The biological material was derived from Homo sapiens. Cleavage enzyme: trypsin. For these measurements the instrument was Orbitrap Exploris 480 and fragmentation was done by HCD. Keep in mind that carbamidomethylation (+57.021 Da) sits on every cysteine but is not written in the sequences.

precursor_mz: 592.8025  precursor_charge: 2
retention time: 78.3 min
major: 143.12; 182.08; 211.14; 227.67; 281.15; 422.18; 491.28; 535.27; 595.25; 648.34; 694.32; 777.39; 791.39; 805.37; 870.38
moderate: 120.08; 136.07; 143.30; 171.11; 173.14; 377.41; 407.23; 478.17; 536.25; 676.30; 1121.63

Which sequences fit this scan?
- CYTAVVPLVY: 99%

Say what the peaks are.
b6 694.32 | b5 595.25 | y1 182.08 | y4 491.28 | y2 281.15 | b7 791.39 | Imm-Y 136.07 | b4-H2O 478.17